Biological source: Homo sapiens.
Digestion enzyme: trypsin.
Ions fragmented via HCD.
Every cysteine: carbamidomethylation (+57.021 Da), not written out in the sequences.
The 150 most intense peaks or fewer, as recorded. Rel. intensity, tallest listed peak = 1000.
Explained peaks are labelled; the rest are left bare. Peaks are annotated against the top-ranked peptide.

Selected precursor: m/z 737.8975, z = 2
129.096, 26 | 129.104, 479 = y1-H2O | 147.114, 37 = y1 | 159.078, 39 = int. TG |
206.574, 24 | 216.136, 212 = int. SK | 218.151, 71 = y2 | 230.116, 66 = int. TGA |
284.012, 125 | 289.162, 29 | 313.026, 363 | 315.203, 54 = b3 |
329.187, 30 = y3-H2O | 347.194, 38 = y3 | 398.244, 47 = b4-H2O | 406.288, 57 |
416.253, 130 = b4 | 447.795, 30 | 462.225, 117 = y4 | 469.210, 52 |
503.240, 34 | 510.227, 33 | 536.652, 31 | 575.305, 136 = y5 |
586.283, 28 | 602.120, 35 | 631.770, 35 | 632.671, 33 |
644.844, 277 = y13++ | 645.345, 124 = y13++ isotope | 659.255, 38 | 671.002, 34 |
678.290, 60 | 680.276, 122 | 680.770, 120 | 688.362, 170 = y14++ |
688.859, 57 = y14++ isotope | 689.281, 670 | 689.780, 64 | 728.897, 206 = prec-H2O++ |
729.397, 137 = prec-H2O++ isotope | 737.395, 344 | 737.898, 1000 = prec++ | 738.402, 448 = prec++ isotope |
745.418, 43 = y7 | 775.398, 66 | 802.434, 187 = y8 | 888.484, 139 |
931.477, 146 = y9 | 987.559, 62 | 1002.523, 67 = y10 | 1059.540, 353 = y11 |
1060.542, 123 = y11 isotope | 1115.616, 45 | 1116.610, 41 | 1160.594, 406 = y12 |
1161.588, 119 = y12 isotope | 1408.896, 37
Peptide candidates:
- VSKTGAEGAVLDEAK: 0.99
Mods: none
Error: +8.8 ppm
Share of listed intensity explained: 66%
Backbone bonds with an ion: 13 of 14
Precursor neutral mass: 1473.780 Da